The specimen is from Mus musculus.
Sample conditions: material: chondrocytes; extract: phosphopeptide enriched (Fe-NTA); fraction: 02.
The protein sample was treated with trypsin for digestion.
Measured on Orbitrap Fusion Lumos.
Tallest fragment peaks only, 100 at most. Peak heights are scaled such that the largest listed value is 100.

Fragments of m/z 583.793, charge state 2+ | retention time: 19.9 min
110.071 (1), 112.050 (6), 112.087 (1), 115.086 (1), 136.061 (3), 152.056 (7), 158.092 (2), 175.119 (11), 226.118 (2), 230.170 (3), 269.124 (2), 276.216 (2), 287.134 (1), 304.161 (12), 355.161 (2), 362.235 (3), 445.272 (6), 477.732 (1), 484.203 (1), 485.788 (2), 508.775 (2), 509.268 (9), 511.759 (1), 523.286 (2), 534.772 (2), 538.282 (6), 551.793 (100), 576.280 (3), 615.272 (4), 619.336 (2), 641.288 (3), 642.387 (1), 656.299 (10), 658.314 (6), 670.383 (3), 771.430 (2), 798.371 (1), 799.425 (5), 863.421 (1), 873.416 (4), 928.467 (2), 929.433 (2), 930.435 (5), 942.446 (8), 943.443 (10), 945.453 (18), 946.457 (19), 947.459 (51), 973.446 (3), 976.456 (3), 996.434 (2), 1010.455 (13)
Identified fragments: imm. R-NH3 (112.087), y1-NH3 (158.092), y1 (175.119), y2-NH3 (287.134), y2 (304.161), b1 (362.235), b2-CH4SO (445.272), b2 (509.268), prec-CH4SO++ (551.793), y5-NH3 (641.288), y5 (658.314), b4-CH4SO (670.383), b5-CH4SO (799.425), b5 (863.421), b6-CH4SO (928.467)
Putative peptide: [+304.2071]-GM[+15.9949]PQEER (prob. 90%)
Elemental formula: C41[13C]7H80N12[15N]2O17S
Theoretical neutral mass: 1165.5722 Da
Share of listed intensity explained: 44%
Bond coverage: 4 of 6
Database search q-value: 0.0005
From protein: Spliceosome RNA helicase Ddx39b (Ddx39b, Q9Z1N5)
Residues: 320-326
Measured neutral mass: 1165.571 Da
Order not shown by the fragments: P3-E5